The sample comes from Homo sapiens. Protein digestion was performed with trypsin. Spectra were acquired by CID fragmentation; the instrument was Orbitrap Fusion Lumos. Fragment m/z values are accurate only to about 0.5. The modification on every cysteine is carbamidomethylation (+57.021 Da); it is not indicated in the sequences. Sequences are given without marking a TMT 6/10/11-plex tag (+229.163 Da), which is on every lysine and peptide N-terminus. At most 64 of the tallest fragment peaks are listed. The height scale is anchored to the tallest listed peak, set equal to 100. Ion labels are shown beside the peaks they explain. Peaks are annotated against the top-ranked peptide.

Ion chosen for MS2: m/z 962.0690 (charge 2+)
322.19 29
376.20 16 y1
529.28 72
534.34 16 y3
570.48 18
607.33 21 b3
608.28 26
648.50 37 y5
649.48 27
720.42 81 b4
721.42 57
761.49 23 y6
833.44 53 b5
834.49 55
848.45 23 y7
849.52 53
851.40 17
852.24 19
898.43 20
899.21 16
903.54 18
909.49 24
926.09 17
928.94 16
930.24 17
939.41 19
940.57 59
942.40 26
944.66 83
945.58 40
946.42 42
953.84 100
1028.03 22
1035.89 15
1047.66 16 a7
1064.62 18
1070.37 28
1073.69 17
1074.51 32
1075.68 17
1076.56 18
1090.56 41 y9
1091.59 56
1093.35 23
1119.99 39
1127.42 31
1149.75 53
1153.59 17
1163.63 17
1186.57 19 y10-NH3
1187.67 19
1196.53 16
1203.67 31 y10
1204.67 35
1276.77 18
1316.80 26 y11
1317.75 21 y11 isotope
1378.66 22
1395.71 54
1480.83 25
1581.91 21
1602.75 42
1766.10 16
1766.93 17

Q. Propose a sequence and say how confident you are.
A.
1) LTYLLQNSLGGSAK (prob. 0.99)

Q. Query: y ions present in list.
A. y1, y3, y5, y6, y7, y9, y10 and y11.

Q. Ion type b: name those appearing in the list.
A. b3, b4 and b5.

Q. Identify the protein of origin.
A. Kinesin-like protein KIFC1 (KIFC1, Q9BW19), residues 620 to 633.